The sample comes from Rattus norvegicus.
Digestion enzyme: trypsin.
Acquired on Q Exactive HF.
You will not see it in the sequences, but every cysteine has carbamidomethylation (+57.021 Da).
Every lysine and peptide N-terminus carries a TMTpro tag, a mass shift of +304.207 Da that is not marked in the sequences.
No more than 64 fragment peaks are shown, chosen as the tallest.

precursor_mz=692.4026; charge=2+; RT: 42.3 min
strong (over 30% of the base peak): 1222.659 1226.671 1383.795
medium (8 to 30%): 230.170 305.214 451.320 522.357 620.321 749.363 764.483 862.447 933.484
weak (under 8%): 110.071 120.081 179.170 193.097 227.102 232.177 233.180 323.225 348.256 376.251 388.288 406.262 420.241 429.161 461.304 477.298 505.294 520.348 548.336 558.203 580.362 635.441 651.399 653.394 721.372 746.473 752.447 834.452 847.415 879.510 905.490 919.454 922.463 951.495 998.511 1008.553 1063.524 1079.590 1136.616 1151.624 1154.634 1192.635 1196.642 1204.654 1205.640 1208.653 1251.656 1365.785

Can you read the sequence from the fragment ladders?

The precursor's neutral mass is 1382.791 Da, given m/z 692.4026 and charge 2+.

y ions, from the C-terminus, starting at water plus a proton (19.018):
y1 451.320: +432.302 = K(+304.21)
y2 522.357: +71.037 = A
y3 635.441: +113.084 = L/I
y4 764.483: +129.042 = E
y5 879.510: +115.027 = D
y6 1008.553: +129.043 = E
What remains between the final y ion and the whole peptide (MH+)? 375.24 = A with the terminal +304.21

b series, N-terminal end first, starting from the mass of a proton (1.007):
b1 376.251: +375.244 = A with the terminal +304.21
b2 505.294: +129.043 = E
b3 620.321: +115.027 = D
b4 749.363: +129.042 = E
b5 862.447: +113.084 = L/I
b6 933.484: +71.037 = A
Step from the last b ion to MH+ less water: 432.30 = K(+304.21)

Result: AEDELAK, 1382.790 Da (calculated). The steps do not tell L from I, so the letters chosen there are not shown by the ladders.

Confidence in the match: 99%
Assignments: 305.214 (intact tag), 348.256 (a1), 376.251 (b1), 451.320 (y1), 477.298 (a2), 505.294 (b2), 522.357 (y2), 620.321 (b3), 635.441 (y3), 721.372 (a4), 746.473 (y4-H2O), 749.363 (b4), 764.483 (y4), 834.452 (a5), 862.447 (b5), 879.510 (y5), 905.490 (a6), 933.484 (b6), 1008.553 (y6), 1383.795 (parent)